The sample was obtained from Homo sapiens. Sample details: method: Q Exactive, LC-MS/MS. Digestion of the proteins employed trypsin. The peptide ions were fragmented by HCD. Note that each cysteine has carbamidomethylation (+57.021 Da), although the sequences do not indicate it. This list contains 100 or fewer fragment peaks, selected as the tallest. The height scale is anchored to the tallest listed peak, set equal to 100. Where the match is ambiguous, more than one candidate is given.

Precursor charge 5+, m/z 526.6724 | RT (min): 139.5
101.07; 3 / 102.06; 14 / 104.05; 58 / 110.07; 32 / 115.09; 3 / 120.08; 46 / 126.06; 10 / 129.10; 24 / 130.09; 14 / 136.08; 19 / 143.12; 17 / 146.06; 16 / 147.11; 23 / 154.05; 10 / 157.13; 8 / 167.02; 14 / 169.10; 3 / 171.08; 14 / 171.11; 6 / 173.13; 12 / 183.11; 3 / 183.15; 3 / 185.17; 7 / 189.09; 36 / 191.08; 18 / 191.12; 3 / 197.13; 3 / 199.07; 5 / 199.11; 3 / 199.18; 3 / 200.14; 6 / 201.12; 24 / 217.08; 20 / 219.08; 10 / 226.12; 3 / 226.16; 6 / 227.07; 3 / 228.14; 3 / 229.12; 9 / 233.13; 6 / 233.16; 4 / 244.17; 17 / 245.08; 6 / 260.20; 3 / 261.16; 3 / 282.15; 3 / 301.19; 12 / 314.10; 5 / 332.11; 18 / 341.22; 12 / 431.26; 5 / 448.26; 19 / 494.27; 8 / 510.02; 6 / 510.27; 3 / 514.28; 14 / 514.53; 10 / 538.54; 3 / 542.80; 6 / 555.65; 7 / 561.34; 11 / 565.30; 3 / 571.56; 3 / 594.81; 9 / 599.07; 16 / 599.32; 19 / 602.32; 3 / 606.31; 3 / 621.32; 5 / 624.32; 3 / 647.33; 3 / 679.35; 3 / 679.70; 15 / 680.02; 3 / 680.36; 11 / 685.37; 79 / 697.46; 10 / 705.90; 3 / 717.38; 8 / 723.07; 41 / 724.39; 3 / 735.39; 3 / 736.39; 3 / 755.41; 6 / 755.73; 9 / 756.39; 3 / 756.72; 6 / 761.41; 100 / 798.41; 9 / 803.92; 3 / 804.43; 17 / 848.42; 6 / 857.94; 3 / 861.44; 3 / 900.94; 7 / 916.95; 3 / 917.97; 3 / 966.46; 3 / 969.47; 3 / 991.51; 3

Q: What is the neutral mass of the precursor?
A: Result 2628.326 Da; calc: (m/z − 1.00728) × 5.

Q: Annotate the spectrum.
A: Imm-Q (101.07); Imm-E (102.06); Imm-M (104.05); Imm-H (110.07); Imm-F (120.08); y1-H2O+ (129.10); y1-NH3+ (130.09); Imm-Y (136.08); y1+ (147.11); int(SE-CO) (189.09); a2+ (191.08); int(SE-H2O) (199.07); int(IN-CO) (200.14); int(DL-CO) (201.12); int(SE) (217.08); b2+ (219.08); y2-H2O+ (226.16); int(ED-H2O) (227.07); int(IN) (228.14); int(DL) (229.12); y2+ (244.17); int(ED) (245.08); y3+ (301.19); int(SED-H2O) (314.10); int(SED) (332.11); y4+ (448.26); y14+++ (555.65); y5+ (561.34); y17+++ (685.37); y18+++ (723.07); y19+++ (761.41); y20+++ (804.43); b15-NH3++ (900.94); b16++ (966.46)

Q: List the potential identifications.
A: MSEDLPYEVRRAQEINHLFGPK (high)

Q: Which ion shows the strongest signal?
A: m/z: 761.41 | Ion: y19+++ | Description: the last 19 residues (DLPYEVRRAQEINHLFGPK), charge 3+